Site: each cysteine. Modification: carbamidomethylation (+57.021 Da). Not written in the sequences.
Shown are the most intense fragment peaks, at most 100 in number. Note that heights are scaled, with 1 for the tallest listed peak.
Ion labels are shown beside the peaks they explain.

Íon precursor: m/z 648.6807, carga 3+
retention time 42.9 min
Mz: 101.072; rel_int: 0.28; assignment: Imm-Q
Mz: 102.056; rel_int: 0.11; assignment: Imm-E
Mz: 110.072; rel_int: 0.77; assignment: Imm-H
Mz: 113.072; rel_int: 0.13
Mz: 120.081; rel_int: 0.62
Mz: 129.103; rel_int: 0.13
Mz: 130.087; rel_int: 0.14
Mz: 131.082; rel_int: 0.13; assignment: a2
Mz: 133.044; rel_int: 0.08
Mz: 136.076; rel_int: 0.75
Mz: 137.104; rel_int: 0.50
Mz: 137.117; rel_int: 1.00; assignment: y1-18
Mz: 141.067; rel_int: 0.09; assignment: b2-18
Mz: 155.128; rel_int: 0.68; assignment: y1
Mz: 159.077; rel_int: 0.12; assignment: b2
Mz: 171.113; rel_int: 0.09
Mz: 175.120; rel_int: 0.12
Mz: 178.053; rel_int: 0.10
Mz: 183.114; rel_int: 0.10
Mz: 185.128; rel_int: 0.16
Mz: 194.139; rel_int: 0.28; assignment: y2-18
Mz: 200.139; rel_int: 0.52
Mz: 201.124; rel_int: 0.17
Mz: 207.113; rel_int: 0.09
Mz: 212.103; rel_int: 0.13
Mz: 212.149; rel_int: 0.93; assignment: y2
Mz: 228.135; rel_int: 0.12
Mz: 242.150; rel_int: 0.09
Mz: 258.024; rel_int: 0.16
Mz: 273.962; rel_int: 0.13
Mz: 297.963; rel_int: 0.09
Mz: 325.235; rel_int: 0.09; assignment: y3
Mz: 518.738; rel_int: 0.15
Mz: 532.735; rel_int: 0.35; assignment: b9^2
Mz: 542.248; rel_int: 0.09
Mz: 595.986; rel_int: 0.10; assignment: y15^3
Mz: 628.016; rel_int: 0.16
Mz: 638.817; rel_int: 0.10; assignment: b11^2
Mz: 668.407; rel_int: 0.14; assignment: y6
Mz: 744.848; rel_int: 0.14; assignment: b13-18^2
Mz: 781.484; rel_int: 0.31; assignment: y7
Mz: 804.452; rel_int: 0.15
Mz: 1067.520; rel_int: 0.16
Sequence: GTNDM(ox)K(+8)QQHVIETLIGK(+8) (90%)
Mods: oxidation on M5, a heavy SILAC label on K6 and a heavy SILAC label on K17
Calculated mass: 1943.0117 Da
Mass error: +4.4 ppm
Bond coverage: 7 of 16
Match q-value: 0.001
Observed mass: 1943.020 Da
Order not shown by the fragments: G1-T2, N3-H9, E12-L14

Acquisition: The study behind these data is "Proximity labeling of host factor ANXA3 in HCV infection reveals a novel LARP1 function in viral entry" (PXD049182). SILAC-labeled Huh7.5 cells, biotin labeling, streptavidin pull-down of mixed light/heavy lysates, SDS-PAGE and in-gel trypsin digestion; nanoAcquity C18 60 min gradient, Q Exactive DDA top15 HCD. Digested with trypsin. Data were collected with HCD fragmentation on Q Exactive.